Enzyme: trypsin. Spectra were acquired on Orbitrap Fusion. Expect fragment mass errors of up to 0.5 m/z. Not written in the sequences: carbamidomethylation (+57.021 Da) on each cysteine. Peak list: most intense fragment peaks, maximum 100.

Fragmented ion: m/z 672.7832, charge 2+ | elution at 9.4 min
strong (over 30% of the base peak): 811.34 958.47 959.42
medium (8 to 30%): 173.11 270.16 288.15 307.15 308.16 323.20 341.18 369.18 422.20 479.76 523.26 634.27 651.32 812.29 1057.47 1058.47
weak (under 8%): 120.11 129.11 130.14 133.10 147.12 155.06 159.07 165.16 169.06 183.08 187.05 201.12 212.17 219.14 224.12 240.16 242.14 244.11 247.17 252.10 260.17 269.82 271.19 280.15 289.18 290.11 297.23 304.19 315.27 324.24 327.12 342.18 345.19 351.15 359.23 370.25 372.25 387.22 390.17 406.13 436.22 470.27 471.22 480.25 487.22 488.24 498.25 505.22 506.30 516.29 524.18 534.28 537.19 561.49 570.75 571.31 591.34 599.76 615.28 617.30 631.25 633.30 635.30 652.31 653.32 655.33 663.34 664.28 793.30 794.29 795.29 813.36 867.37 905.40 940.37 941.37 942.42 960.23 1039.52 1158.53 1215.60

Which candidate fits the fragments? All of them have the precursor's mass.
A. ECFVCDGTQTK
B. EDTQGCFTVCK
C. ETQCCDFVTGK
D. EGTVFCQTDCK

Selected: D, EGTVFCQTDCK.

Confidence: 99%
Annotated peaks: 958.47 (y7), 811.34 (y6), 959.42 (y7 isotope), 307.15 (y2), 270.16 (b3-H2O), 812.29 (y6 isotope), 369.18 (b4-H2O), 523.26 (y4), 1057.47 (y8), 651.32 (y5), 288.15 (b3), 422.20 (y3), 634.27 (y5-NH3), 1058.47 (y8 isotope), 479.76 (y7++), 652.31 (y5 isotope), 633.30 (y5-H2O), 505.22 (y4-H2O), 187.05 (b2), 941.37 (y7-NH3), 516.29 (b5-H2O), 147.12 (y1), 359.23 (a4), 120.11 (imm(F)), 129.11 (y1-H2O), 169.06 (b2-H2O), 370.25 (b4-H2O isotope), 1158.53 (y9), 387.22 (b4), 793.30 (y6-H2O), 260.17 (a3), 635.30 (y5-NH3 isotope), 524.18 (y4 isotope), 940.37 (y7-H2O), 942.42 (y7-NH3 isotope), 534.28 (b5)